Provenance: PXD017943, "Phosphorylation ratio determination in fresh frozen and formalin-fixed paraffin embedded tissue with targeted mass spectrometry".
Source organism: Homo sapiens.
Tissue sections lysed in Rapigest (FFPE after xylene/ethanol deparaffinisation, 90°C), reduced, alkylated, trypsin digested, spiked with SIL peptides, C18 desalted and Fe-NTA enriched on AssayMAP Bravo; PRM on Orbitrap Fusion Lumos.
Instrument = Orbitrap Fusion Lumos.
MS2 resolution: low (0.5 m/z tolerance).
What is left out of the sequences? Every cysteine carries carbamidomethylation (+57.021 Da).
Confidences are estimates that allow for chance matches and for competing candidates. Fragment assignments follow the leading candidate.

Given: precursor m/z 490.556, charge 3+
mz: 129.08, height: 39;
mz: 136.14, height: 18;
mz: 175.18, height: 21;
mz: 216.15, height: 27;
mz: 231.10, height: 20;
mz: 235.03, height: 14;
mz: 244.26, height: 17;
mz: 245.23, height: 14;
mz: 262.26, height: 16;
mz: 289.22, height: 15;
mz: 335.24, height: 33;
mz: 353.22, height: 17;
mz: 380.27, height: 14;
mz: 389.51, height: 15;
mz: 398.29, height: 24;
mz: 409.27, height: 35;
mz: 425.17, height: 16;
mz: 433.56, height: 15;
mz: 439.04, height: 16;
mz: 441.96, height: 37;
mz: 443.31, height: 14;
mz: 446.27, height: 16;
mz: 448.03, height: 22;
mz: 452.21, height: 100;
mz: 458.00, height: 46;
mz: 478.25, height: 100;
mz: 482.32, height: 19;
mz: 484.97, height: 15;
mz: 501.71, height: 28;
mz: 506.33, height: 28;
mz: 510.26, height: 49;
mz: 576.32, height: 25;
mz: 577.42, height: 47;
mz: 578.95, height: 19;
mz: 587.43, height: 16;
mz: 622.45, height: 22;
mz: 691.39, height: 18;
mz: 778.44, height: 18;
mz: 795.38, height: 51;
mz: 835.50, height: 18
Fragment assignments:
175.18 → y1+
216.15 → b2+
244.26 → y2-H2O+
262.26 → y2+
335.24 → b3-H2O+
353.22 → b3+
398.29 → b8++
409.27 → y3+
439.04 → y7++ or b9-H2O++
448.03 → b9++
458.00 → p-H3PO4+++
478.25 → y4-H3PO4+
482.32 → b10-H3PO4++
484.97 → p-H2O+++
501.71 → y9-H2O++
510.26 → y10-H3PO4++ or y9++
576.32 → y4+ or b6-H2O+
577.42 → y5-H3PO4+
578.95 → y11-H3PO4++
691.39 → y6-H3PO4+
778.44 → y7-H3PO4+
795.38 → b8+
Top candidate: SKHPSGSNVS(ph)FSR
Confidence: 95%
Modified residues: phosphorylation on S10; Chemical formula: C58H93N20O23P; Explained intensity: 61%; Bonds covered: 7 of 12; From protein: Transmembrane protein 94 (TMEM94, Q12767); Precursor neutral mass: 1468.646 Da; Stretches of unproven order: S1-K2, P4-N8